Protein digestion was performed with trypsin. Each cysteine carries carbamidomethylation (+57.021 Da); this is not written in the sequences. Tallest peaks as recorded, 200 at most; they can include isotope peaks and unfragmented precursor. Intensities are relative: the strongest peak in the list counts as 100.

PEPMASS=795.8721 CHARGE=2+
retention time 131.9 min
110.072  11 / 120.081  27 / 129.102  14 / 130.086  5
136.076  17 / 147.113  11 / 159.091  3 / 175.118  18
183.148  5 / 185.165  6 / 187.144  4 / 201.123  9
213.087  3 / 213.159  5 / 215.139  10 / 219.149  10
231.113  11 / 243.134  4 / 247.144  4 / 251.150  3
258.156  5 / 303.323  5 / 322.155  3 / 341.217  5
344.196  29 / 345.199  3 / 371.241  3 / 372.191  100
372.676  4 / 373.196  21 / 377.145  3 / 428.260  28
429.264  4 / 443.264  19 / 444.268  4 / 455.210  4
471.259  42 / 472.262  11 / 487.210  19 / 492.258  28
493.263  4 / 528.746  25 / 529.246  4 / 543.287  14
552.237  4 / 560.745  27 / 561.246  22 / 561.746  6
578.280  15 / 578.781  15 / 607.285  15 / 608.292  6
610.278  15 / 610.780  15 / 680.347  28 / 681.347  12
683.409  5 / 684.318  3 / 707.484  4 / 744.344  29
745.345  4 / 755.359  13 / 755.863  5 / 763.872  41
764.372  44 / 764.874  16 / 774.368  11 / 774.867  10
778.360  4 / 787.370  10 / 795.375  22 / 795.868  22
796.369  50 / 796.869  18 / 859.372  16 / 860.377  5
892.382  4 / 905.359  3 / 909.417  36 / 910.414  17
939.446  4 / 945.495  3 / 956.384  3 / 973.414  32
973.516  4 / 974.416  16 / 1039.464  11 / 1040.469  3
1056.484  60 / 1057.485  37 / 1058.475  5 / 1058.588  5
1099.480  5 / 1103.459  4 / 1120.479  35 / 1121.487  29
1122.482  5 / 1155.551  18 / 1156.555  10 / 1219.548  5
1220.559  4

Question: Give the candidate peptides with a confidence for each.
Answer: [Gln->pyro-Glu]-QFIVFNDHDGLM[Oxidation]R, probability 99%

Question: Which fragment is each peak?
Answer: 175.118 [y1+], 322.155 [y2+], 492.258 [y4+], 607.285 [y5+], 744.344 [y6+], 372.676 [y6++], 859.372 [y7+], 973.414 [y8+], 487.210 [y8++], 1120.479 [y9+], 560.745 [y9++], 1219.548 [y10+], 610.278 [y10++], 372.191 [b3+], 471.259 [b4+], 1099.480 [b9+], 258.156 [y2-CH4SO+], 371.241 [y3-CH4SO+], 428.260 [y4-CH4SO+], 543.287 [y5-CH4SO+], 680.347 [y6-CH4SO+], 795.375 [y7-CH4SO+], 909.417 [y8-CH4SO+], 956.384 [y8-NH3+], 455.210 [y8-CH4SO++], 1056.484 [y9-CH4SO+], 1103.459 [y9-NH3+], 528.746 [y9-CH4SO++], 1155.551 [y10-CH4SO+], 578.280 [y10-CH4SO++], 231.113 [a2+], 344.196 [a3+], 443.264 [a4+], 763.872 [prec-CH4SO++], 795.868 [prec++], 185.165 [internal IV-CO], 213.159 [internal IV], 219.149 [internal VF-CO], 247.144 [internal VF], 377.145 [internal FND], 110.072 [imm. H], 120.081 [imm. F], 345.199 [a3+ isotope], 373.196 [b3+ isotope], 429.264 [y4-CH4SO+ isotope], 444.268 [a4+ isotope], 472.262 [b4+ isotope], 493.263 [y4+ isotope], 529.246 [y9-CH4SO++ isotope], 561.246 [y9++ isotope], 561.746 [y9++ 2nd isotope], 578.781 [y10-CH4SO++ isotope], 608.292 [y5+ isotope], 610.780 [y10++ isotope], 681.347 [y6-CH4SO+ isotope], 745.345 [y6+ isotope], 764.372 [prec-CH4SO++ isotope], 764.874 [prec-CH4SO++ 2nd isotope], 860.377 [y7+ isotope], 910.414 [y8-CH4SO+ isotope], 974.416 [y8+ isotope], 1057.485 [y9-CH4SO+ isotope], 1121.487 [y9+ isotope], 1122.482 [y9+ 2nd isotope], 1156.555 [y10-CH4SO+ isotope], 1220.559 [y10+ isotope]

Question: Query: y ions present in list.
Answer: y1, y2, y4, y5, y6, y7, y8, y9 and y10.